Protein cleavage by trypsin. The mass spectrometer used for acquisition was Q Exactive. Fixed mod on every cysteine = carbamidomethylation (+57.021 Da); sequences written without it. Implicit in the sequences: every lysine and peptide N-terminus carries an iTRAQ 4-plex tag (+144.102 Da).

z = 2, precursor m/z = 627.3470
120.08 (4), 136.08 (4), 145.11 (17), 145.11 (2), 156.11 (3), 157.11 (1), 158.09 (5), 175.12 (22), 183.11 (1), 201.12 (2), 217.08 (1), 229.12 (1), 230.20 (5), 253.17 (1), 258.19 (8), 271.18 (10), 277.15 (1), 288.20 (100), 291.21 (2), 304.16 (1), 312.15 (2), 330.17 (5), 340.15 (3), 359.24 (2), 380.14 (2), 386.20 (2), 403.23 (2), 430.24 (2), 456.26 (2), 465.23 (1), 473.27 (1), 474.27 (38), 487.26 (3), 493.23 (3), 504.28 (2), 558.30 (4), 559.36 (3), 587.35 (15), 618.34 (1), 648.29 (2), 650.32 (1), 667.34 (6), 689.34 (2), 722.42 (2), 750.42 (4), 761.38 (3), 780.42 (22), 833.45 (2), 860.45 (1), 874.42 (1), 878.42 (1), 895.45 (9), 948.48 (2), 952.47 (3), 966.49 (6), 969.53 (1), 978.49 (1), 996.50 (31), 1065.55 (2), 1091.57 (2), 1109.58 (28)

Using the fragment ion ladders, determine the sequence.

The 2+ precursor ion, m/z 627.3470, has neutral mass 1252.679 Da.

In the y series, reading runs from the C-terminus and begins at water plus a proton (19.018):
y1 175.12: +156.10 = R
y2 288.20: +113.08 = L/I
y3 403.23: +115.03 = D
y4 504.28: +101.05 = T
y5 667.34: +163.06 = Y
y6 780.42: +113.08 = L/I
y7 895.45: +115.03 = D
y8 996.50: +101.05 = T
Gap from the last y ion to MH+: 257.19 = L/I with the terminal +144.10

b ions: N-terminus first, starting mass one proton (1.007):
b1 258.19: +257.18 = L/I with the terminal +144.10
b2 359.24: +101.05 = T
b3 474.27: +115.03 = D
b4 587.35: +113.08 = L/I
b5 750.42: +163.07 = Y
b7 966.49: +216.07 = a gap that may be D + T, or E + S (this step gives no order)
(MH+ - H2O) less the final b ion: 269.19 = a gap that may be L/I + R (this step gives no order)

The matching peptide is ITDLYTDLR; 1252.679 Da is its calculated mass. These steps cannot tell L from I.

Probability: 99%
Fragment annotation: 136.08 imm Y; 145.11 intact tag; 157.11 y1-18; 158.09 y1-17; 175.12 y1; 201.12 int. DL-28; 217.08 int. TD; 229.12 int. DL; 230.20 a1; 258.19 b1; 271.18 y2-17; 277.15 int. LY; 288.20 y2; 312.15 int. TDL-18; 330.17 int. TDL; 359.24 b2; 380.14 int. YTD; 386.20 y3-17; 403.23 y3; 456.26 b3-18; 474.27 b3; 493.23 int. TDLY; 504.28 y4; 559.36 a4; 587.35 b4; 618.34 precursor-18^2+; 650.32 y5-17; 667.34 y5; 722.42 a5; 750.42 b5; 780.42 y6; 833.45 b6-18; 878.42 y7-17; 895.45 y7; 948.48 b7-18; 966.49 b7; 978.49 y8-18; 996.50 y8